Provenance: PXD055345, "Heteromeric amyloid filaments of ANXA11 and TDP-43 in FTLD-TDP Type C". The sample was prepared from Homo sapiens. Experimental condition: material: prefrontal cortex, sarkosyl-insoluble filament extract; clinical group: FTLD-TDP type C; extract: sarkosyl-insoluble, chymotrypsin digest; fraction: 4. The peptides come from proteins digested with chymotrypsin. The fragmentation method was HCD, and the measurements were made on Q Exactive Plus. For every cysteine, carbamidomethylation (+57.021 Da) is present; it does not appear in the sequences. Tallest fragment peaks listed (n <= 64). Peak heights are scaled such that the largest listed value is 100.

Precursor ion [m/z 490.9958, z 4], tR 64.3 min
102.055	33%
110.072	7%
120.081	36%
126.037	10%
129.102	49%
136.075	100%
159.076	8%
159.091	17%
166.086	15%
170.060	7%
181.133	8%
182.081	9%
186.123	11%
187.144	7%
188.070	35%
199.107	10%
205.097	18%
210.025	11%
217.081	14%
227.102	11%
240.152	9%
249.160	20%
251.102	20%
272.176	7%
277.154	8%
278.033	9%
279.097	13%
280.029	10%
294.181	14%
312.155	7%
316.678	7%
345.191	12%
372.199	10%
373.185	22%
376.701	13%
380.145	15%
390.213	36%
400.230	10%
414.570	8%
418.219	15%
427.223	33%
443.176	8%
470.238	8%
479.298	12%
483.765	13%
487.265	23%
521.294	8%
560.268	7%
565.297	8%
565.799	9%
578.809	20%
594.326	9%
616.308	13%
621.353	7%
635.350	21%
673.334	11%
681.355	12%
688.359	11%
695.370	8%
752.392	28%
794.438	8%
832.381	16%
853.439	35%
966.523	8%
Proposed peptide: KFNPETDYLTGTDGKKF
Conf.: very high, 99%
Modified residues: none
Elemental formula: C89H133N21O29
Intensity explained: 64%
Bonds covered: 12 of 16
Organism: Homo sapiens
Observed mass: 1959.954 Da
Order not fixed by the main ion series: K1-N3, T6-D7, G14-K15
Fragment ions:
102.055	33% [E immonium]
110.072	7% [?]
120.081	36% [F immonium]
126.037	10% [?]
129.102	49% [?]
136.075	100% [Y immonium]
159.076	8% [int(TG)]
159.091	17% [?]
166.086	15% [y1]
170.060	7% [?]
181.133	8% [?]
182.081	9% [?]
186.123	11% [int(GK)]
187.144	7% [?]
188.070	35% [?]
199.107	10% [int(PE-CO)]
205.097	18% [?]
210.025	11% [?]
217.081	14% [int(TD)]
227.102	11% [int(PE)]
240.152	9% [y4^2+]
249.160	20% [?]
251.102	20% [int(DY-CO)]
272.176	7% [?]
277.154	8% [y2-NH3]
278.033	9% [?]
279.097	13% [int(DY)]
280.029	10% [?]
294.181	14% [y2]
312.155	7% [?]
316.678	7% [?]
345.191	12% [?]
372.199	10% [b3-H2O]
373.185	22% [b3-NH3]
376.701	13% [y7^2+]
380.145	15% [int(TDY)]
390.213	36% [b3]
400.230	10% [?]
414.570	8% [?]
418.219	15% [y8-H2O^2+]
427.223	33% [y8^2+]
443.176	8% [int(PETD)]
470.238	8% [b4-NH3]
479.298	12% [y4]
483.765	13% [y9^2+]
487.265	23% [b4]
521.294	8% [?]
560.268	7% [?]
565.297	8% [y10^2+]
565.799	9% [y10^2+ isotope]
578.809	20% [?]
594.326	9% [y5]
616.308	13% [b5]
621.353	7% [?]
635.350	21% [?]
673.334	11% [y12^2+]
681.355	12% [?]
688.359	11% [?]
695.370	8% [y6]
752.392	28% [y7]
794.438	8% [?]
832.381	16% [b7]
853.439	35% [y8]
966.523	8% [y9]